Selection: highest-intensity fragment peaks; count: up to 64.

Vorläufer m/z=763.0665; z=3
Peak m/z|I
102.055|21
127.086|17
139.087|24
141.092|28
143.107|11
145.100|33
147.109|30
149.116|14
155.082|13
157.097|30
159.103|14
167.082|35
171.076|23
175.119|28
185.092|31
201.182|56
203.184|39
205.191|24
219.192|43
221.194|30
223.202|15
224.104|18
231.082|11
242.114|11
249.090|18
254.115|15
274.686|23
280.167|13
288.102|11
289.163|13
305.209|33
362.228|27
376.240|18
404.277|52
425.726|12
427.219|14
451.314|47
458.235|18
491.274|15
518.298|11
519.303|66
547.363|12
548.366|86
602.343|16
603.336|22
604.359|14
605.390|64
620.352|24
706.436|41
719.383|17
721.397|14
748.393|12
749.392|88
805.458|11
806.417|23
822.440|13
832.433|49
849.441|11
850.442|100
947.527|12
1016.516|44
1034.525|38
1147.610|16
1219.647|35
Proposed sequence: (itraq8)-VN(deam)TETPSLEGTM(ox)TGPK(itraq8) (99%)
Modifications: an iTRAQ 8-plex tag on the N-terminus, deamidation on N2, oxidation on M12 and an iTRAQ 8-plex tag on K16
Molecular formula: C83[13C]14H163N23[15N]2O35S
Calculated monoisotopic mass: 2286.1875 Da
Matched intensity: 57%
Backbone bonds with an ion: 11 of 15
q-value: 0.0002
Protein: AHNAK nucleoprotein (AHNAK, A0A452EQJ4)
Position in protein: 482-497
Organism: Capra hircus
Observed mass: 2286.178 Da
Residues whose order the peaks leave open: P6-S7, E9-M12
Peak annotations:
  102.055 imm E
  127.086 internal-GP-CO
  155.082 internal-GP
  157.097 internal-PS-CO
  167.082 internal-PS-H2O
  185.092 internal-PS
  249.090 internal-TM(ox)
  274.686 y2++
  305.209 tag ion
  404.277 b1+
  427.219 internal-PSLE
  451.314 y1+
  519.303 b2+
  548.366 y2+
  602.343 b3-H2O+
  605.390 y3+
  620.352 b3+
  706.436 y4+
  719.383 y11++
  721.397 a4+
  749.392 b4+
  822.440 a5+
  832.433 b5-H2O+
  850.442 b5+
  1016.516 b7-H2O+
  1034.525 b7+
  1147.610 b8+

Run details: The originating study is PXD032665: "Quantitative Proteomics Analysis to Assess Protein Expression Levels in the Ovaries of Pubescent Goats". This sample is of Capra hircus origin. Sample details: strain: Anhui white goat; material: ovary; itraq mix: prepubertal and pubertal ovaries. The digestion used trypsin. Acquisition instrument: Q Exactive HF.